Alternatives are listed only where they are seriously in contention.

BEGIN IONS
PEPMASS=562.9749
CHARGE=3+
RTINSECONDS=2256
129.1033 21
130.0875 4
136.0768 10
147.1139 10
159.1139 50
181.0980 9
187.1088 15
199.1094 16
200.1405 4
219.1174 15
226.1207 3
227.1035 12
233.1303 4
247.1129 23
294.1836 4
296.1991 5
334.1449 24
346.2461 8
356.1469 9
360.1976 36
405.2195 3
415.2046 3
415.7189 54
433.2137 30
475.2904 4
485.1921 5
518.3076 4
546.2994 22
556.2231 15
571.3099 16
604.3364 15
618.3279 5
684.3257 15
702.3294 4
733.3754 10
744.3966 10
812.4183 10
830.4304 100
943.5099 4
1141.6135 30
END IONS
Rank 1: SVM(+15.99)VLPTIPEEEAKK
Estimated confidence: 99%
Lower-ranked matches: -
Elemental formula: C74H127N17O25S; Calculated mass: 1685.8910 Da; Explained intensity: 92%; Bond coverage: 11 of 14; Observed mass: 1685.903 Da; Order taken from the database: S1-V2, P6-T7, A13-K14
Ion assignments: y1-H2O+ 129.1033; y1-NH3+ 130.0875; y1+ 147.1139; a2+ 159.1139; int(PT-H2O) 181.0980; b2+ 187.1088; int(PT) 199.1094; int(AK) 200.1405; int(VM(+15.99)-CO) 219.1174; int(PE) 227.1035; int(VM(+15.99)) 247.1129; b3+ 334.1449; y3+ 346.2461; int(PEE) 356.1469; int(M(+15.99)VL) 360.1976; a4+ 405.2195; b4-H2O+ 415.2046; y7++ 415.7189; b4+ 433.2137; y4+ 475.2904; int(PEEE) 485.1921; b5+ 546.2994; y10++ 571.3099; y5+ 604.3364; int(PEEEAK) 684.3257; y6+ 733.3754; b7+ 744.3966; y7-H2O+ 812.4183; y7+ 830.4304; y8+ 943.5099; y10+ 1141.6135

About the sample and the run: organism=Homo sapiens. The peptide ions were fragmented by HCD.